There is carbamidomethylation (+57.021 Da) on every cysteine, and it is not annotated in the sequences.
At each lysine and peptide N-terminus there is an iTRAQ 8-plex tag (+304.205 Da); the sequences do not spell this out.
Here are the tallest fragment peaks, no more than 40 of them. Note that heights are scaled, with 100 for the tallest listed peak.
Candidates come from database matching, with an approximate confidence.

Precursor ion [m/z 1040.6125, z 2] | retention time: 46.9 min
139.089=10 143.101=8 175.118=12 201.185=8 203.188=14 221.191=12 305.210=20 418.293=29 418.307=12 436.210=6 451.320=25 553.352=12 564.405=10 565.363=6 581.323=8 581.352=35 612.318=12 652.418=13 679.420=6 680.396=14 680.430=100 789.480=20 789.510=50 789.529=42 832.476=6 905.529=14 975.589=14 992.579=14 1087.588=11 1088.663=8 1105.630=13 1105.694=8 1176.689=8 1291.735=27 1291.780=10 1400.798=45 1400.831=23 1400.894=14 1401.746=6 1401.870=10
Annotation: {"451.32": "y1 +K", "564.41": "y2 +I", "789.51": "y4 +PQ", "975.59": "y5 +W", "1088.66": "y6 +L", "1400.83": "y9 +PQS", "418.29": "b1 +L", "581.35": "b2 +Y", "680.43": "b3 +V", "905.53": "b5 +PQ", "992.58": "b6 +S", "1291.74": "b8 +LW", "305.21": "intact tag"}
Peptide: LYVPQSLWPQIK
Certainty: secure
Mods: only the fixed ones; Monoisotopic mass: 2079.2342 Da; Precursor mass error: -11.4 ppm; Matched intensity: 52%; Bonds covered: 9 of 11; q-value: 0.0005; Organism: Felis catus; Order not fixed by the main ion series: P4-Q5, P9-Q10

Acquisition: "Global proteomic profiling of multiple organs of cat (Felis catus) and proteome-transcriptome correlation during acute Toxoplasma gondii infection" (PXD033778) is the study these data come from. organism=Felis catus. Digestion enzyme: trypsin. Which instrument? TripleTOF 5600.